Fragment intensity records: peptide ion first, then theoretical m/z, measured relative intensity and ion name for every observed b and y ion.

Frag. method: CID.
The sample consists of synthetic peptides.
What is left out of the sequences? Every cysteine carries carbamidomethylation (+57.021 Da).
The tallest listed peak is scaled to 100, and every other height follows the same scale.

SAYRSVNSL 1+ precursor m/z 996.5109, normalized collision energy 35
322.14 (6) b3
333.18 (1) y3
478.24 (76) b4
519.28 (4) y5
565.27 (28) b5
664.34 (21) b6
675.38 (18) y6
778.38 (45) b7
838.44 (26) y7
865.42 (100) b8
909.48 (7) y8

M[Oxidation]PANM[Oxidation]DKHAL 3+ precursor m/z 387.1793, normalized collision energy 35
132.10 (5) y1
203.14 (8) y2
234.65 (5) y4 2+
245.10 (4) b2
292.16 (2) y5 2+
316.13 (1) b3
340.20 (4) y3
365.68 (1) y6 2+
422.70 (10) y7 2+
430.18 (2) b4
458.22 (28) y8 2+
468.29 (2) y4
479.20 (10) b8 2+
506.75 (100) y9 2+
514.72 (17) b9 2+
577.21 (1) b5
583.32 (1) y5
692.24 (2) b6
730.36 (1) y6
820.33 (1) b7
844.40 (1) y7
915.44 (1) y8

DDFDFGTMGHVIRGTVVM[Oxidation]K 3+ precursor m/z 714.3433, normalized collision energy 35
231.06 (3) b2
294.15 (2) y2
297.17 (1) y5 2+
378.13 (7) b3
393.22 (2) y3
403.73 (2) y7 2+
460.27 (5) y8 2+
492.29 (2) y4
493.16 (14) b4
509.81 (8) y9 2+
562.21 (2) b10 2+
578.34 (6) y10 2+
593.33 (3) y5
606.85 (22) y11 2+
640.22 (17) b5
650.35 (9) y6
668.29 (5) b12 2+
672.37 (41) y12 2+
697.25 (13) b6
722.89 (9) y13 2+
746.34 (4) b13 2+
751.40 (100) y14 2+
774.85 (4) b14 2+
798.29 (5) b7
806.46 (4) y7
824.94 (87) y15 2+
825.37 (87) b15 2+
874.91 (6) b16 2+
882.45 (65) y16 2+
919.54 (4) y8
924.44 (8) b17 2+
929.33 (3) b8
955.98 (24) y17 2+
986.36 (3) b9
997.96 (9) b18 2+
1013.50 (1) y18 2+
1018.61 (3) y9
1123.41 (3) b10
1155.67 (1) y10
1212.69 (1) y11
1222.48 (1) b11
1335.57 (1) b12
1343.73 (1) y12
1444.78 (1) y13
1491.67 (1) b13
1501.80 (1) y14
1648.87 (1) y15

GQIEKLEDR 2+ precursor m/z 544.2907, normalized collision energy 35
175.12 (34) y1
186.09 (52) b2
290.15 (70) y2
299.17 (18) b3
330.69 (4) y5 2+
335.20 (1) b6 2+
395.21 (3) y6 2+
419.19 (36) y3
428.21 (24) b4
451.75 (81) y7 2+
457.23 (2) b8 2+
515.78 (8) y8 2+
532.27 (83) y4
556.31 (2) b5
660.37 (94) y5
669.39 (19) b6
789.41 (100) y6
798.44 (58) b7
902.49 (62) y7
913.46 (48) b8

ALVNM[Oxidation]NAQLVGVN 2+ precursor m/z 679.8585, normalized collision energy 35
232.13 (1) y2
284.20 (4) b3
289.15 (25) y3
388.22 (7) y4
398.24 (1) b4
501.30 (7) y5
545.28 (3) b5
629.36 (6) y6
659.32 (4) b6
700.40 (2) y7
730.36 (5) b7
814.44 (2) y8
858.41 (13) b8
961.48 (1) y9
971.50 (27) b9
1070.57 (100) b10
1075.52 (6) y10
1127.59 (27) b11
1226.66 (3) b12

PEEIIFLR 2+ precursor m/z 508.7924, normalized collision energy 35
175.12 (3) y1
227.10 (33) b2
274.68 (1) y4 2+
288.20 (5) y2
331.22 (1) y5 2+
356.15 (32) b3
435.27 (35) y3
460.27 (1) y7 2+
469.23 (27) b4
548.36 (58) y4
582.31 (12) b5
661.44 (38) y5
729.38 (3) b6
790.48 (100) y6
842.47 (2) b7
919.52 (20) y7